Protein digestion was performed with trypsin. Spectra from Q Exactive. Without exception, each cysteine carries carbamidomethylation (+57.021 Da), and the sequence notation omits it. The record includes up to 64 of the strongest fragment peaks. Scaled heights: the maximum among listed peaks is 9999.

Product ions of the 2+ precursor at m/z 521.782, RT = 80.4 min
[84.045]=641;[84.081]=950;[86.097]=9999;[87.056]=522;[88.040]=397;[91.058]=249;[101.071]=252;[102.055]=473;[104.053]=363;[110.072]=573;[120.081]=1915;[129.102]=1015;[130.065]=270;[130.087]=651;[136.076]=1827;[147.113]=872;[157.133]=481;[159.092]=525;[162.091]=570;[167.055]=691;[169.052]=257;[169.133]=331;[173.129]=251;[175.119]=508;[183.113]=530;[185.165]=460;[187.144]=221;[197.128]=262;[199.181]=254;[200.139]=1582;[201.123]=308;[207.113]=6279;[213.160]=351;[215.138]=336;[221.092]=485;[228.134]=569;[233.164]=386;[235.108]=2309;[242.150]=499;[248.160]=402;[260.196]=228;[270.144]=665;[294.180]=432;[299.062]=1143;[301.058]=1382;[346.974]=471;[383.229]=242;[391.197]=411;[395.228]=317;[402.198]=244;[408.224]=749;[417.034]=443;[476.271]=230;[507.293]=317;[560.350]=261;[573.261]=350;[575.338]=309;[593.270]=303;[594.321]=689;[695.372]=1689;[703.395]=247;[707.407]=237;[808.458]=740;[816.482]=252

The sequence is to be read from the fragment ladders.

The 2+ precursor ion, m/z 521.782, has neutral mass 1041.549 Da.

Here is the y series, read from the C-terminus and starting from water plus a proton (19.018):
y1 147.113: +128.095 = K
y2 294.180: +147.067 = F
y3 408.224: +114.044 = N
y4 507.293: +99.069 = V
y5 594.321: +87.028 = S
y6 695.372: +101.051 = T
y7 808.458: +113.086 = L/I
Interval from the last y ion to the full peptide (MH+): 234.10 = a gap that fits A + Y, or F + S, or H + P (order open)

So far the sequence reads [234.10]LTSVNFK, with masses in place of the unread parts. Leu and Ile weigh the same, so both are written L.

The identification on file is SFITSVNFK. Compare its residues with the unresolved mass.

The gap of 234.10 is SF, calculated 234.100.
Whole peptide: calculated 1041.549 Da, measured 1041.549.

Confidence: high
Peak labels: 84.081 = Imm-K-NH3 | 86.097 = Imm-L/I | 87.056 = Imm-N | 120.081 = Imm-F | 129.102 = y1-H2O | 130.087 = y1-NH3 | 147.113 = y1 | 187.144 = IT-CO internal | 197.128 = IT-H2O internal | 207.113 = a2 | 215.138 = IT internal | 235.108 = b2 | 294.180 = y2 | 391.197 = y3-NH3 | 402.198 = TSVN internal | 408.224 = y3 | 507.293 = y4 | 594.321 = y5 | 695.372 = y6 | 808.458 = y7
Likely interfering peptide: NLLQVDLTK, charge 2, m/z 522.31; its peaks: 228.134 = b2 | 248.160 = y2 | 476.271 = y4 | 575.338 = y5 | 703.395 = y6 | 816.482 = y7